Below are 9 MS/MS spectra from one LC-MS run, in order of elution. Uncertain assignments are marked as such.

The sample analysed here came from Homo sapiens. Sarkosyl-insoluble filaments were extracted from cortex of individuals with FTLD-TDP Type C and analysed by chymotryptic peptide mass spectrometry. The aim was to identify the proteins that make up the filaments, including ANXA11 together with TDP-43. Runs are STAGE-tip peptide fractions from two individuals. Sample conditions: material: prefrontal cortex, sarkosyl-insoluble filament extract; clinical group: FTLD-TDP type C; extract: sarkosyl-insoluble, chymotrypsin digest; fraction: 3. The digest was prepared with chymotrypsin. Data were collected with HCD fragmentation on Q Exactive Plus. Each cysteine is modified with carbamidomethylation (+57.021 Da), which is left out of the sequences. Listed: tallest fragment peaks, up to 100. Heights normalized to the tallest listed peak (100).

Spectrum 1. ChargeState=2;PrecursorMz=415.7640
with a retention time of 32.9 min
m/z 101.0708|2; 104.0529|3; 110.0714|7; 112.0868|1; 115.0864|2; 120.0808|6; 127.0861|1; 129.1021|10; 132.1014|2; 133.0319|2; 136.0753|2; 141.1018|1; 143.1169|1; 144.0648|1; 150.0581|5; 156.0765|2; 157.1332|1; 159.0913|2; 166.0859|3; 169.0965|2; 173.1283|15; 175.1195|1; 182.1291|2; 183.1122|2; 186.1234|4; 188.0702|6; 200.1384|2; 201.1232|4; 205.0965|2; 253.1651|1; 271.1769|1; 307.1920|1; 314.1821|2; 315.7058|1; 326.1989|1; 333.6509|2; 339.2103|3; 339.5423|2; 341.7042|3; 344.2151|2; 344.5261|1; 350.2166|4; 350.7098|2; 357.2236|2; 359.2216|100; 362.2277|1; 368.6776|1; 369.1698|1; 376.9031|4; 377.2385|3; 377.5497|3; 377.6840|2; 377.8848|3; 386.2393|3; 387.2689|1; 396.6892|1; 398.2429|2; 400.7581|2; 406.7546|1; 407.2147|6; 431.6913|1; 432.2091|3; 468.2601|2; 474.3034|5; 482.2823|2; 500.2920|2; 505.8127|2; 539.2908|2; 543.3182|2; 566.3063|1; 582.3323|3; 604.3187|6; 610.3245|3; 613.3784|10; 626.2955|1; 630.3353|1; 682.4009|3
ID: SIRSVRL, probability 0.85
Mods: none
Calculated mass: 829.5134 Da
Bonds covered: 5 of 6
Ions assigned: 112.0868: Imm-R-NH3; 132.1014: y1; 173.1283: a2; 183.1122: b2-H2O; 201.1232: b2; 271.1769: y2-NH3; 307.1920: y5-NH3++; 315.7058: y5++; 339.2103: b3-H2O; 341.7042: b6-NH3++; 350.2166: b6++; 357.2236: b3; 387.2689: y3; 406.7546: parent-H2O++; 474.3034: y4; 543.3182: b5; 613.3784: y5-NH3; 682.4009: b6-NH3

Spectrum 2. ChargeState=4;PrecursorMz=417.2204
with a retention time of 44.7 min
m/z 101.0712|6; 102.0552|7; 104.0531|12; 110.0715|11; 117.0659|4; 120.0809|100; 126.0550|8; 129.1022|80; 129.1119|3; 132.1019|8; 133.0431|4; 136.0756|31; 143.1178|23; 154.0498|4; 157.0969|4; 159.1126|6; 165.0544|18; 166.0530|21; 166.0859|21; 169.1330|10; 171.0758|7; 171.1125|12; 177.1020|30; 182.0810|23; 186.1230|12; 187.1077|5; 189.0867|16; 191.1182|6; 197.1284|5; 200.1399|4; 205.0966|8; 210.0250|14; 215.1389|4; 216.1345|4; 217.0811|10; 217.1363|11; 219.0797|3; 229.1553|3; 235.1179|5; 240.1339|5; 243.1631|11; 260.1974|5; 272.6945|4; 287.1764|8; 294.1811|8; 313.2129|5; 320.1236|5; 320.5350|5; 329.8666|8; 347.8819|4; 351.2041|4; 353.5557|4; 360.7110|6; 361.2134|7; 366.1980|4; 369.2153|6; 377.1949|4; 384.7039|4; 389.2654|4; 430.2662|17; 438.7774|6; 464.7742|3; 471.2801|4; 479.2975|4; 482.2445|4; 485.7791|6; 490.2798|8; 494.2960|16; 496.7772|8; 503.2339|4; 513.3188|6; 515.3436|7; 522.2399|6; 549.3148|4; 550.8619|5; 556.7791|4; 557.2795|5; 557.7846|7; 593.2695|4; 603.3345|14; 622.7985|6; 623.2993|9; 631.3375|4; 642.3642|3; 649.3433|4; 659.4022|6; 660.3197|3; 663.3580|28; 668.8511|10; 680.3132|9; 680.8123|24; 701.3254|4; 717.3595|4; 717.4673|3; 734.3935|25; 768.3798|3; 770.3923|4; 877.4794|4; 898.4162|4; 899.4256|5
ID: SEIMAEKAANAAGKKF, probability 0.95
Mods: none
Calculated mass: 1664.8556 Da
Bonds covered: 8 of 15
Ions assigned: 102.0552: Imm-E; 104.0531: Imm-M; 120.0809: Imm-F; 166.0859: y1; 189.0867: a2; 217.0811: b2; 294.1811: y2; 479.2975: y4; 603.3345: y12++; 622.7985: b13++; 668.8511: y13++; 877.4794: y9

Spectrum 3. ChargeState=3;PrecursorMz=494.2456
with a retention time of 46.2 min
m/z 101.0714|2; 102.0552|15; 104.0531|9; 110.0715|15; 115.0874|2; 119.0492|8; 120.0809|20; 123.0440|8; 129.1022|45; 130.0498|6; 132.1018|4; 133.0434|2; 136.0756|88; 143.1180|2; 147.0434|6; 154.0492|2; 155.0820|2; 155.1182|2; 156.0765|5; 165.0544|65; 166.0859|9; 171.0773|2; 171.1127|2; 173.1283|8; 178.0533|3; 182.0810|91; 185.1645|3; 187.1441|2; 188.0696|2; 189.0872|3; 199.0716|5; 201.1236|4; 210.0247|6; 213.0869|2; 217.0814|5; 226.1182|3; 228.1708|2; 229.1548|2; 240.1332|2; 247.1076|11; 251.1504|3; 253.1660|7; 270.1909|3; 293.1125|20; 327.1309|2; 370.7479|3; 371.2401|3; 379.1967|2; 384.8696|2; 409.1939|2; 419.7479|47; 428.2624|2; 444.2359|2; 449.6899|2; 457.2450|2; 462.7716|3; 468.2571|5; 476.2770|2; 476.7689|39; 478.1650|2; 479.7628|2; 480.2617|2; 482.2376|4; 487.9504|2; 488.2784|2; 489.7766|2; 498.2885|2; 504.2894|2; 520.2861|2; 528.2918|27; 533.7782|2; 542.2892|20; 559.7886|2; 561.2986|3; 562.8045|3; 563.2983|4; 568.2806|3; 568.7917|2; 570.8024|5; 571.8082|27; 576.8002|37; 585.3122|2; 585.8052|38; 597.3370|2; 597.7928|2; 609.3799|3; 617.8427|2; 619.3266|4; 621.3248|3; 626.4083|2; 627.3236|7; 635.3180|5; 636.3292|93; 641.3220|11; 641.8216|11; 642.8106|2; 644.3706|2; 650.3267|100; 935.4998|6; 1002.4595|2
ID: LRSIRPDNMSEY, probability 0.98
Mods: none
Calculated mass: 1479.7140 Da
Bonds covered: 7 of 11
Ions assigned: 102.0552: Imm-E; 104.0531: Imm-M; 136.0756: Imm-Y; 173.1283: internal-SI-CO; 182.0810: y1; 189.0872: internal-SE-CO; 199.0716: internal-SE-H2O; 201.1236: internal-SI; 213.0869: internal-PD; 217.0814: internal-SE; 253.1660: b2-NH3; 270.1909: b2; 293.1125: y2-H2O; 327.1309: internal-PDN; 419.7479: b7++; 468.2571: b8-NH3++; 476.7689: b8++; 533.7782: b9-NH3++; 542.2892: b9++; 576.8002: b10-H2O++; 585.8052: b10++; 609.3799: b5-NH3; 626.4083: b5; 641.3220: b11-H2O++; 641.8216: b11-H2O++ M+1; 650.3267: b11++; 935.4998: b8-NH3

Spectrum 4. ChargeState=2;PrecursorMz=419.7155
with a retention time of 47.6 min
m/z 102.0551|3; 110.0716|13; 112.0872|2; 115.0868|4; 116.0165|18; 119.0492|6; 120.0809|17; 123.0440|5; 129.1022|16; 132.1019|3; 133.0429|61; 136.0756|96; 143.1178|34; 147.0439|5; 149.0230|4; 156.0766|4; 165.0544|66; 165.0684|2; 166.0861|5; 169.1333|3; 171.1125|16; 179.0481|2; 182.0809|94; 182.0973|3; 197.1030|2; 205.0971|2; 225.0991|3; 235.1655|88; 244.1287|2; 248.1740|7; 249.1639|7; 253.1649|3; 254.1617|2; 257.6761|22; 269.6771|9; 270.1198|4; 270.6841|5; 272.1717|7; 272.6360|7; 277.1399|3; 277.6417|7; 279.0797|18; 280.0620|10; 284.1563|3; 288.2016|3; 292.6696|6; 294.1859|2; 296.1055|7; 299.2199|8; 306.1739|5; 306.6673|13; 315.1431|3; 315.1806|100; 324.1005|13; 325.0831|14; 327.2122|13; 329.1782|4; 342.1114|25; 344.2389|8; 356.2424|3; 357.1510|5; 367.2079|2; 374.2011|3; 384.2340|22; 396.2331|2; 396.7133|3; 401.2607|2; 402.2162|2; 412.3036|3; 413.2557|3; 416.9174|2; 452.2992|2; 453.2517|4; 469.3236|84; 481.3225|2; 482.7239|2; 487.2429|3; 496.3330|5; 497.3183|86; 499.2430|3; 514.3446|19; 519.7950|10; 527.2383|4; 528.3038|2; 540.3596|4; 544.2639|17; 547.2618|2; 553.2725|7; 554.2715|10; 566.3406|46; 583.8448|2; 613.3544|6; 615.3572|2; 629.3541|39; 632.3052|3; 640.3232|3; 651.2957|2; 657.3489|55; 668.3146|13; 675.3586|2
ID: GLRGICY, probability 0.80
Ions assigned: 112.0872: Imm-R-NH3; 133.0429: Imm-C(cam); 136.0756: Imm-Y; 143.1178: a2; 171.1125: b2; 182.0809: y1; 249.1639: b5++; 299.2199: a3; 324.1005: y2-H2O; 327.2122: b3; 329.1782: b6++; 342.1114: y2; 356.2424: a4; 367.2079: b4-NH3; 384.2340: b4; 469.3236: a5; 487.2429: internal-RGIC; 497.3183: b5; 629.3541: a6; 640.3232: b6-NH3; 651.2957: y5-NH3; 657.3489: b6; 668.3146: y5

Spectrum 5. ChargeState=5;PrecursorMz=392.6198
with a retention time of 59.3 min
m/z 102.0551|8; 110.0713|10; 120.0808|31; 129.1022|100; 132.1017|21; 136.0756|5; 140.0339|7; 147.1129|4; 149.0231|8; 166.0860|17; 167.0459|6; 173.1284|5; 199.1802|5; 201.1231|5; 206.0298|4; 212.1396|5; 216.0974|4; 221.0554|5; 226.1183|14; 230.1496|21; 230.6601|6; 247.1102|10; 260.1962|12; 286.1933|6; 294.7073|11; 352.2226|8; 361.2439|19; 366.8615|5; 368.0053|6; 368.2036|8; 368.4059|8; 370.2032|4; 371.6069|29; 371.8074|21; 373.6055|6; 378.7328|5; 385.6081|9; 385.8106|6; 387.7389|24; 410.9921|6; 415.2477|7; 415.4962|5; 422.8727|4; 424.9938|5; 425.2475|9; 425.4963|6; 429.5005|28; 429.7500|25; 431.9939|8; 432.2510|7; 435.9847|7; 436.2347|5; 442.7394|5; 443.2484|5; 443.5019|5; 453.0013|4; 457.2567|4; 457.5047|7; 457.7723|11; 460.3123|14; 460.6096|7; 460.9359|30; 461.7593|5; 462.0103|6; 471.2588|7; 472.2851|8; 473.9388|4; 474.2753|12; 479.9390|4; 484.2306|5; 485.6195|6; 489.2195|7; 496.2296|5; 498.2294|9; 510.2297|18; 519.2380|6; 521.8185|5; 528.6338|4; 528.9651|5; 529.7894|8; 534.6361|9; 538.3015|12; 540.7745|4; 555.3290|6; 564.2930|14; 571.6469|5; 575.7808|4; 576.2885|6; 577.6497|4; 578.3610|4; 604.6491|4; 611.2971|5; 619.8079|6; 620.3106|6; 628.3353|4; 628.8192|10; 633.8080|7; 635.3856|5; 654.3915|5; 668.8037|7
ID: not identified

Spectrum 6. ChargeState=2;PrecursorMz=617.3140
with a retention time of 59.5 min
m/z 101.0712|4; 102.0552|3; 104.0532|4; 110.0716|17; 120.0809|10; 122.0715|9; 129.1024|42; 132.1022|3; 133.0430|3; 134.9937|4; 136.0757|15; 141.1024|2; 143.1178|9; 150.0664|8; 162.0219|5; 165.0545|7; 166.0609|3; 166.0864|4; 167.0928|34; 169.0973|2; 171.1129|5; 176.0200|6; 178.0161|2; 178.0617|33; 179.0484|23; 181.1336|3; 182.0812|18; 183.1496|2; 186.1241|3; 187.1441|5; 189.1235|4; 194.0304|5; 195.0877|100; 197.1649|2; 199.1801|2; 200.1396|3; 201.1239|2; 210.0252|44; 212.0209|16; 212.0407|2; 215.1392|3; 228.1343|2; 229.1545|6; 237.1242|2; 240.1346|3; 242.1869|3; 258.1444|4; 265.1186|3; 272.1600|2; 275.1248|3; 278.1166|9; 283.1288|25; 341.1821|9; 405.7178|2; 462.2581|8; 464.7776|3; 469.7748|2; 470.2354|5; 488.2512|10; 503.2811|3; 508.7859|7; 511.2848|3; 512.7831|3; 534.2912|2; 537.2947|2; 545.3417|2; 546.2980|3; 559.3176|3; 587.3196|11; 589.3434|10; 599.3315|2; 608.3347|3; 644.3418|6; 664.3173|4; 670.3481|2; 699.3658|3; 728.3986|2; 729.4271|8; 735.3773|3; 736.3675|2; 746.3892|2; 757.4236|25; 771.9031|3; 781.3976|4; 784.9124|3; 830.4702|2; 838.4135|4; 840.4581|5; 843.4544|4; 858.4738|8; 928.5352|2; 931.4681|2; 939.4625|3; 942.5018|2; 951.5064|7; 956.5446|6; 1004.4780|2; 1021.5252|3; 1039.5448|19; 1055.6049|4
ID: GHPDKFVGITY, probability 0.95
Mods: none
Calculated mass: 1232.6190 Da
Bonds covered: 7 of 10
Ions assigned: 110.0716: Imm-H; 120.0809: Imm-F; 136.0757: Imm-Y; 167.0928: a2; 182.0812: y1; 195.0877: b2; 265.1186: y2-H2O; 272.1600: internal-GIT; 283.1288: y2; 341.1821: internal-PDK; 405.7178: y7-NH3++; 488.2512: internal-PDKF; 534.2912: y5-H2O; 587.3196: internal-PDKFV; 644.3418: internal-PDKFVG; 664.3173: b6-H2O; 699.3658: y6; 781.3976: b7; 838.4135: b8; 942.5018: y8; 951.5064: b9; 1021.5252: y9-H2O; 1039.5448: y9

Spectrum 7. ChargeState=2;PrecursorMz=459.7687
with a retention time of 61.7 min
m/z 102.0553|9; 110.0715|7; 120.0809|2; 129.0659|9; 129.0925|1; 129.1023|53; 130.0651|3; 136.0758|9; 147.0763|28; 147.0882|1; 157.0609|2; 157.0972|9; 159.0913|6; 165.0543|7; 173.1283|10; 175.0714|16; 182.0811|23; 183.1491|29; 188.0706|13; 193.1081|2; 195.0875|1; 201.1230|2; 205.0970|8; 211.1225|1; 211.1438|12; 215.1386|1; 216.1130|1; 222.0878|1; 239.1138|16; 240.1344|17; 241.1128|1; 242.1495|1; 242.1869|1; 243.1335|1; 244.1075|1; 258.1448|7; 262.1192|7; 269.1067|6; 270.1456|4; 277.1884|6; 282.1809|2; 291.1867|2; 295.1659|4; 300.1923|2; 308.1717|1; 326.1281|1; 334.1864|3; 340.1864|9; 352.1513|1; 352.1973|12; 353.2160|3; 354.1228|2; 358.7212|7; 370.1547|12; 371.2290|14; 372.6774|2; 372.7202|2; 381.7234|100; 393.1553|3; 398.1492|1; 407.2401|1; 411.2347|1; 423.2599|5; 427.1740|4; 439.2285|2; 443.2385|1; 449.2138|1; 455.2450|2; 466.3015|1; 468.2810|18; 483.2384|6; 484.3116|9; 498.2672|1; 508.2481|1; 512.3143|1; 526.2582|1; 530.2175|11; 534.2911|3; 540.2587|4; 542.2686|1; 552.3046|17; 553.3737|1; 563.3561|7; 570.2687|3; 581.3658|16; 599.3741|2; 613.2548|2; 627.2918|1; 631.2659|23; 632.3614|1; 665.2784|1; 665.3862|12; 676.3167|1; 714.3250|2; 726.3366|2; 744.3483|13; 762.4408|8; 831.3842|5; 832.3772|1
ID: GVPIEKIY, probability 0.98
Mods: none
Calculated mass: 917.5222 Da
Bonds covered: 6 of 7
Ions assigned: 102.0553: Imm-E; 129.1023: a2; 136.0758: Imm-Y; 157.0972: b2; 182.0811: y1; 295.1659: y2; 340.1864: internal-PIE; 353.2160: internal-IEK-H2O; 371.2290: internal-IEK; 372.7202: y6-H2O++; 381.7234: y6++; 423.2599: y3; 468.2810: internal-PIEK; 484.3116: internal-IEKI; 534.2911: y4-H2O; 552.3046: y4; 581.3658: internal-PIEKI; 665.3862: y5; 762.4408: y6
Further peaks fit a co-eluting peptide: SSITHMGW/2 at m/z 459.71, with 175.0714: b2; 205.0970: y1; 262.1192: y2; 526.2582: b5; 530.2175: y4; 631.2659: y5; 714.3250: b7; 744.3483: y6; 831.3842: y7

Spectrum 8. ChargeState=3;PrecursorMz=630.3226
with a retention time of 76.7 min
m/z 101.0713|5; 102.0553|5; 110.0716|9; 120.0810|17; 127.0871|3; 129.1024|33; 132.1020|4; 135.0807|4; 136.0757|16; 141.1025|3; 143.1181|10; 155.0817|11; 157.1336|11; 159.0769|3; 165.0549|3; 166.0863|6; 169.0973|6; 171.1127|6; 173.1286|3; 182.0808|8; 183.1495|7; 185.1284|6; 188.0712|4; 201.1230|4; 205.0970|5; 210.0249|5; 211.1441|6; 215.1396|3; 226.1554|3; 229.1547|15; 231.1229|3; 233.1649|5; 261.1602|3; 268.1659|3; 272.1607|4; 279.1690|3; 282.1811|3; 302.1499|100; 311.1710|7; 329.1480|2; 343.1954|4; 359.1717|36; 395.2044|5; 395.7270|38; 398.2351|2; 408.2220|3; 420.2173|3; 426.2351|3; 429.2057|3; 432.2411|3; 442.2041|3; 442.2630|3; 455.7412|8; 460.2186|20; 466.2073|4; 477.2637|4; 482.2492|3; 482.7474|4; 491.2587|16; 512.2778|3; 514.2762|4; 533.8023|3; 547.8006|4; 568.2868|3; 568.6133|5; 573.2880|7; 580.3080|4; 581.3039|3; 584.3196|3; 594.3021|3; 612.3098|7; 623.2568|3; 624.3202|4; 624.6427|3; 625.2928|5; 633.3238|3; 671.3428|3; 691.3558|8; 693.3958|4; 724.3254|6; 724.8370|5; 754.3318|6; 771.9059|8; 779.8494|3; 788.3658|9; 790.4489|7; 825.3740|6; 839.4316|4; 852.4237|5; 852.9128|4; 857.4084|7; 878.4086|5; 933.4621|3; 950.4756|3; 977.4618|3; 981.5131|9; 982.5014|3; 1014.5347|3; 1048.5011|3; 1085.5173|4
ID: DTRGLQEGVELPKHYF, probability 0.90
Mods: none
Calculated mass: 1887.9479 Da
Bonds covered: 8 of 15
Ions assigned: 101.0713: Imm-Q; 102.0553: Imm-E; 110.0716: Imm-H; 120.0810: Imm-F; 136.0757: Imm-Y; 166.0863: y1; 329.1480: y2; 429.2057: b8++; 466.2073: y3; 594.3021: y4; 624.3202: parent-H2O+++; 624.6427: parent-NH3+++; 671.3428: b6; 691.3558: y5; 771.9059: b14-H2O++; 857.4084: b8; 1014.5347: y8-H2O; 1085.5173: b10

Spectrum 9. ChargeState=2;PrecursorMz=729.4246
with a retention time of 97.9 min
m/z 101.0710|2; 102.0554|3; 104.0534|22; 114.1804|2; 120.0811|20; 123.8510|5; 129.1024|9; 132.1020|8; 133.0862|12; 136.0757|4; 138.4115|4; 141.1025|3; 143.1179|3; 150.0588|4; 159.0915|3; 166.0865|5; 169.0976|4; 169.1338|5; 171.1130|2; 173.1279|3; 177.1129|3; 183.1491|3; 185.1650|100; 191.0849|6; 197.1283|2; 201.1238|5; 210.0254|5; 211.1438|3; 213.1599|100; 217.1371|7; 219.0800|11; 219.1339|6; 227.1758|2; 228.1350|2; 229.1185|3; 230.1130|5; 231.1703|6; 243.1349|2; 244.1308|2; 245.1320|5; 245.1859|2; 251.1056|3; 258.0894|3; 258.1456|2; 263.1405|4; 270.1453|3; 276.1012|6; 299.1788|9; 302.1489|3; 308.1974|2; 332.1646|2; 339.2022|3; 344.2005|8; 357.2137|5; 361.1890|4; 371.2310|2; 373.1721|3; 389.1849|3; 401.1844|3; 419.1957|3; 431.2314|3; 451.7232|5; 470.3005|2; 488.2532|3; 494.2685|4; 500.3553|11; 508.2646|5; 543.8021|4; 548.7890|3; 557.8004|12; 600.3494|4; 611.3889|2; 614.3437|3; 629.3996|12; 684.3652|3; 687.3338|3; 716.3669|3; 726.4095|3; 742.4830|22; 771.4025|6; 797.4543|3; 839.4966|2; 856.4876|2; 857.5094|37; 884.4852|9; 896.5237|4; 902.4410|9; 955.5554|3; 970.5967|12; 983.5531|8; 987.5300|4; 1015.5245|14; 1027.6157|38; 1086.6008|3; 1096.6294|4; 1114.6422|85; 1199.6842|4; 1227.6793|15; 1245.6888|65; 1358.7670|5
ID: no peptide assigned